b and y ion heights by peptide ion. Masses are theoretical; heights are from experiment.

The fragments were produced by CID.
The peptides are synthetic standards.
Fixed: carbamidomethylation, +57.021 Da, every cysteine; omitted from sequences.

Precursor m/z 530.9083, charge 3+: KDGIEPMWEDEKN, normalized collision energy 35
151.079	1	b3++
244.129	3	b2
253.116	1	y4++
261.156	4	y2
272.142	1	b5++
301.151	1	b3
317.638	3	y5++
320.669	7	b6++
386.189	12	b7++
390.198	8	y3
410.677	58	y6++
414.235	13	b4
476.197	3	y7++
479.229	40	b8++
505.225	45	y4
524.724	29	y8++
543.277	44	b5
543.750	44	b9++
589.245	7	y9++
601.263	18	b10++
634.268	56	y5
640.330	12	b6
645.787	1	y10++
665.785	12	b11++
674.298	22	y11++
729.832	100	b12++
731.811	7	y12++
771.371	54	b7
820.347	36	y6
951.388	1	y7
957.450	8	b8
1048.440	1	y8
1086.492	1	b9
1201.519	1	b10
1330.562	2	b11

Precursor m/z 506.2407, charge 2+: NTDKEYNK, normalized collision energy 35
147.113	5	y1
216.098	31	b2
230.114	1	b4++
261.156	17	y2
277.134	1	y4++
331.125	10	b3
341.182	6	y5++
376.167	1	b6++
398.695	15	y6++
424.219	60	y3
433.188	2	b7++
449.219	79	y7++
459.220	11	b4
553.262	44	y4
588.262	30	b5
681.357	62	y5
751.326	20	b6
796.384	100	y6
865.369	34	b7
897.431	5	y7

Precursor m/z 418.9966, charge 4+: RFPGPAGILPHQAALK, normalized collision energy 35
130.602	1	y2++
147.113	1	y1
166.121	1	y3++
201.118	3	b3++
223.134	1	y6+++
229.629	3	b4++
255.485	1	y7+++
260.197	1	y2
278.156	26	b5++
293.180	1	y8+++
304.177	6	b2
313.674	43	b6++
330.875	1	y9+++
331.234	1	y3
334.198	3	y6++
342.185	11	b7++
349.882	5	y10+++
381.886	1	b11+++
382.724	27	y7++
398.727	10	b8++
401.230	5	b3
402.271	2	y4
405.912	100	y12+++
424.572	1	b12+++
424.919	1	y13+++
439.266	19	y8++
448.251	1	b13+++
455.269	8	b9++
457.270	2	y14+++
458.251	60	b4
471.930	1	b14+++
495.808	15	y9++
503.795	1	b10++
506.293	1	y15+++
524.319	77	y10++
530.330	2	y5
555.304	1	b5
559.838	34	y11++
608.364	14	y12++
626.341	3	b6
636.875	2	y13++
667.389	1	y6
683.362	2	b7
685.401	1	y14++
707.391	1	b14++
764.441	4	y7
796.446	1	b8
877.525	1	y8
909.531	1	b9
990.609	1	y9

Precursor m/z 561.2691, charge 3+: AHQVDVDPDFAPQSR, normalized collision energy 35
175.119	1	y1
209.103	1	b2
244.135	17	y4++
262.151	1	y2
279.653	4	y5++
325.666	1	b6++
337.162	1	b3
353.188	9	y6++
383.180	6	b7++
390.210	2	y3
410.701	1	y7++
431.706	3	b8++
436.230	2	b4
459.227	77	y8++
487.262	76	y4
489.220	8	b9++
516.741	17	y9++
551.257	3	b5
558.299	1	y5
598.273	100	b11++
623.789	1	y11++
646.799	1	b12++
650.326	10	b6
673.323	1	y12++
705.368	11	y6
710.828	1	b13++
737.352	1	y13++
754.344	1	b14++
765.353	52	b7
820.395	4	y7
862.405	1	b8
917.448	5	y8
977.432	8	b9
1032.474	1	y9
1124.501	3	b10
1195.538	7	b11

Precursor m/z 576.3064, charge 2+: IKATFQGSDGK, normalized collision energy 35
204.134	14	y2
232.111	1	y5++
242.186	15	b2
281.173	1	b5++
296.140	2	y6++
313.223	5	b3
319.161	4	y3
345.203	1	b6++
369.674	1	y7++
373.713	1	b7++
406.193	2	y4
414.271	2	b4
417.229	1	b8++
420.198	1	y8++
463.215	13	y5
474.743	2	b9++
503.254	2	b10++
519.764	37	y10++
561.340	9	b5
591.273	5	y6
689.398	7	b6
738.342	14	y7
746.420	2	b7
833.452	4	b8
839.389	21	y8
910.427	100	y9
948.479	36	b9
1005.500	3	b10
1038.521	1	y10

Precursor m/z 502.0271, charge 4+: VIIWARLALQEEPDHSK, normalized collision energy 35
147.113	1	y1
186.106	1	y3++
195.099	1	y5+++
213.160	6	b2
234.145	1	y2
238.114	1	y6+++
281.128	1	y7+++
292.145	1	y5++
326.244	1	b3
356.667	1	y6++
361.509	1	y9+++
370.234	1	b6++
371.204	2	y3
385.188	1	y10+++
421.188	1	y7++
426.776	1	b7++
462.295	1	b8++
474.916	3	y12+++
485.217	4	y8++
498.595	1	y13+++
512.323	1	b4
541.759	2	y9++
560.622	10	y14+++
577.278	1	y10++
582.866	1	b10++
583.283	4	y5
583.360	4	b5
591.321	1	b15+++
598.316	100	y15+++
620.332	1	b16+++
633.820	1	y11++
636.011	7	y16+++
647.388	1	b11++
712.326	1	y6
747.389	2	y13++
760.435	1	b13++
840.429	1	y14++
841.369	1	y7
852.545	1	b7
923.583	1	b8
953.513	1	y16++
969.427	1	y8
1036.667	1	b9
1164.725	1	b10
1293.768	1	b11

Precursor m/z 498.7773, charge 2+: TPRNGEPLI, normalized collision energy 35
199.108	1	b2
235.130	1	b4++
245.186	2	y2
328.162	1	b6++
342.239	33	y3
355.209	1	b3
376.688	23	b7++
433.230	100	b8++
448.253	3	y8++
469.252	1	b4
471.281	3	y4
526.273	1	b5
528.303	1	y5
642.346	1	y6
655.316	47	b6
752.369	2	b7
798.447	1	y7
865.453	12	b8
895.500	1	y8

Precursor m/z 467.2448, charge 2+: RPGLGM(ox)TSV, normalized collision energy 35
205.118	9	y2
241.148	1	b5++
254.161	22	b2
306.166	5	y3
311.183	1	b3
314.665	2	b6++
365.189	7	b7++
408.705	100	b8++
424.267	10	b4
453.201	1	y4
481.288	2	b5
510.223	3	y5
623.307	1	y6
628.324	13	b6
680.328	13	y7
729.371	18	b7
777.381	1	y8
816.403	17	b8

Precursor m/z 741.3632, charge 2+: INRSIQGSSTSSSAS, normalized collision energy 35
228.134	2	b2
264.119	2	y3
351.151	5	y4
384.235	9	b3
385.219	2	b7++
438.183	8	y5
471.267	8	b4
472.251	2	b9++
522.775	3	b10++
539.231	11	y6
566.291	7	b11++
584.352	56	b5
609.807	9	b12++
626.263	33	y7
627.800	12	y13++
653.323	34	b13++
684.821	5	y14++
688.842	51	b14++
712.410	100	b6
713.295	33	y8
769.432	17	b7
770.316	52	y9
856.464	45	b8
898.375	38	y10
943.496	24	b9
1011.459	3	y11
1044.543	39	b10
1098.491	7	y12
1131.575	30	b11
1218.607	20	b12
1254.592	7	y13
1305.639	5	b13
1368.635	1	y14
1376.676	1	b14

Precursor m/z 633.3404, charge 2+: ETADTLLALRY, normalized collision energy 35
182.081	2	y1
231.098	2	b2
302.135	1	b3
318.197	1	y5++
338.182	35	y2
417.162	3	b4
425.263	1	y7++
451.266	36	y3
518.209	3	b5
518.295	3	y9++
522.303	70	y4
542.803	100	b10++
568.819	3	y10++
635.388	1	y5
744.377	12	b7
748.472	15	y6
815.415	10	b8
849.519	9	y7
928.499	9	b9
964.546	5	y8
1035.583	6	y9
1084.600	9	b10
1136.631	1	y10

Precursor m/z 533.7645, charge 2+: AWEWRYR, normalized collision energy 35
175.119	9	y1
258.124	27	b2
338.182	16	y2
340.685	100	y4++
365.177	1	b5++
387.166	8	b3
405.206	10	y5++
446.709	1	b6++
494.283	5	y3
498.246	13	y6++
573.246	1	b4
680.363	11	y4
729.347	15	b5
809.405	10	y5
892.410	12	b6
995.485	1	y6

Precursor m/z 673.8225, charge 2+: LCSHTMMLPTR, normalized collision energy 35
274.122	10	b2
276.167	2	y2
300.134	1	b5++
309.176	1	y5++
361.154	5	b3
373.219	73	y3
374.696	14	y6++
425.220	1	y7++
431.174	2	b7++
486.303	44	y4
487.716	13	b8++
493.749	19	y8++
498.213	19	b4
536.243	3	b9++
537.265	51	y9++
586.767	4	b10++
599.261	33	b5
617.280	100	y10++
617.344	100	y5
730.301	19	b6
748.384	69	y6
849.432	78	y7
861.342	33	b7
974.426	61	b8
986.491	25	y8
1071.478	3	b9
1073.523	59	y9
1172.526	3	b10